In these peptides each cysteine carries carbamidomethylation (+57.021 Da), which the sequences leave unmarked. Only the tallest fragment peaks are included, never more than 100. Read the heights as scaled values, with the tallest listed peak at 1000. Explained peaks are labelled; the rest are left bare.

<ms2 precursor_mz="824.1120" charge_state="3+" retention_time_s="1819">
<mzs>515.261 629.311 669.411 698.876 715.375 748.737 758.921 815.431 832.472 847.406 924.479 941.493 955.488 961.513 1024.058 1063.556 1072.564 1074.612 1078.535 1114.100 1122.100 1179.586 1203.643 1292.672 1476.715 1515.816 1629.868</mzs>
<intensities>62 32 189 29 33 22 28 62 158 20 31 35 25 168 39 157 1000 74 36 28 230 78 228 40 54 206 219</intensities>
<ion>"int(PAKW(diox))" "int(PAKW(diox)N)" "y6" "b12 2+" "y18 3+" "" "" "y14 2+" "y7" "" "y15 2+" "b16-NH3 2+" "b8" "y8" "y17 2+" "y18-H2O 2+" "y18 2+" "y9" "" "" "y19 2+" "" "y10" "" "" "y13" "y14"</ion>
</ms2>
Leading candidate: VQVPAKW(diox)NPSKEIEYPGQVLR (high)
Modifications: dioxidation on W7; Formula: C112H176N30O33; Error: +5.1 ppm; Explained intensity: 91%; Backbone bonds with an ion: 11 of 20; From protein: Oxygen-evolving enhancer protein 2-1, chloroplastic (PSBP1, Q42029); Position in protein: 105-125; Protein's organism: Arabidopsis thaliana; Observed mass: 2469.314 Da; Residues the ladder does not order: V1-Q2, A5-K6, P9-K11, P16-R21

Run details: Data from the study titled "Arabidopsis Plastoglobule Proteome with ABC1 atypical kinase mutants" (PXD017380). The sample under study is from Arabidopsis thaliana. Conditions of this sample: strain: Col-0; time: 2.5 weeks growth; medium: soil, 16 hour photoperiod. Enzyme: trypsin. The instrument used was Q Exactive.